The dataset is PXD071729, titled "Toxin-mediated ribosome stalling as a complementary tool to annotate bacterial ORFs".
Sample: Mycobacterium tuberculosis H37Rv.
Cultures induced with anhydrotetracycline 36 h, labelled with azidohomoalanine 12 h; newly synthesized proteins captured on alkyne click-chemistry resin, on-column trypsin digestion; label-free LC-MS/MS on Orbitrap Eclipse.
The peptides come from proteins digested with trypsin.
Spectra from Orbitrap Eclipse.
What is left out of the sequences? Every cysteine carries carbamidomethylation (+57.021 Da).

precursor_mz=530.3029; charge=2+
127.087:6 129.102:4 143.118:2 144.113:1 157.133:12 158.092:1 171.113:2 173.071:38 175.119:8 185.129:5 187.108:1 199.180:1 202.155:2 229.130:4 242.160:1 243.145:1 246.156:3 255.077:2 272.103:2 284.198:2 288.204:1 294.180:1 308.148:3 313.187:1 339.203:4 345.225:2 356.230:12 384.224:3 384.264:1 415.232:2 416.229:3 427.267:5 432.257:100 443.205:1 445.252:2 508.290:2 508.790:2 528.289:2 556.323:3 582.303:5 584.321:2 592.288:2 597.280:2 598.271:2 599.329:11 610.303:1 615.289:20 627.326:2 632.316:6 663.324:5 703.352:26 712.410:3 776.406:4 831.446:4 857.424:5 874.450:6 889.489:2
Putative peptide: AVILAM(ox)GAAAR
Certainty: 90%
Not ruled out: none close
Chemical formula: C45H82N14O13S
Monoisotopic mass: 1058.5907 Da
Precursor error: +0.6 ppm
Intensity explained: 14%
Backbone bonds with an ion: 7 of 10
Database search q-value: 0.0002
Protein: Thioredoxin reductase (trxB, P9WHH1)
Position in protein: 117-127
Protein's organism: Mycobacterium tuberculosis
Peak annotations:
* 175.119 = y(1) +R
* 246.156 = y(2) +A
* 445.252 = y(5) +GAA
* 592.288 = y(6) +M(ox)
* 663.324 = y(7) +A
* 776.406 = y(8) +L
* 889.489 = y(9) +I
* 171.113 = b(2) +AV
* 284.198 = b(3) +I
* 158.092 = y(1)-17
* 229.130 = y(2)-17
* 528.289 = y(6)-64
* 599.329 = y(7)-64
* 712.410 = y(8)-64
* 143.118 = a(2)